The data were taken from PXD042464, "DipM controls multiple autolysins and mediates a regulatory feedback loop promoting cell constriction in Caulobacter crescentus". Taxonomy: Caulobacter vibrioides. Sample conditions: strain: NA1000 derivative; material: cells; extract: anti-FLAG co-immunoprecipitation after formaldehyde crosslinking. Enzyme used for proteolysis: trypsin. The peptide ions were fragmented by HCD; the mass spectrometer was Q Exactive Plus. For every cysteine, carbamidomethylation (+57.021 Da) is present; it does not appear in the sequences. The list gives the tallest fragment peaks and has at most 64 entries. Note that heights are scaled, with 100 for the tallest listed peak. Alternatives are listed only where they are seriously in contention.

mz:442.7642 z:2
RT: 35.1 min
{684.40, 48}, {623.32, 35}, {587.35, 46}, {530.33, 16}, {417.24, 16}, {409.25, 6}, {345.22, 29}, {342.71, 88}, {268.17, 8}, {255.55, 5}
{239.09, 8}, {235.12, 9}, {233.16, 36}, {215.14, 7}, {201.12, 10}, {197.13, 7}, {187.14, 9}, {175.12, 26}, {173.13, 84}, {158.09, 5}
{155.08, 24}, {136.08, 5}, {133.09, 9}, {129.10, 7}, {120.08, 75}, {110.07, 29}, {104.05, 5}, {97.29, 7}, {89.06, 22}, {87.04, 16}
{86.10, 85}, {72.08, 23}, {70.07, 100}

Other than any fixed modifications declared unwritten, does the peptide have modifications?
No reportable modification.

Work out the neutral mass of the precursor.
Applying (m/z − 1.00728) × 2 yields 883.514 Da.

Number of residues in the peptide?
The peptide has 8 residues.

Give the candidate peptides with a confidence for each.
SIPGILER
Estimated probability: 99%

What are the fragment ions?
70.07: imm. P, 86.10: imm. L/I, 155.08: int. PG, 158.09: y1-NH3, 173.13: a2, 175.12: y1, 201.12: b2, 268.17: int. IPG, 342.71: y6++, 417.24: y3, 530.33: y4, 587.35: y5, 684.40: y6

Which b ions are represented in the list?
b2.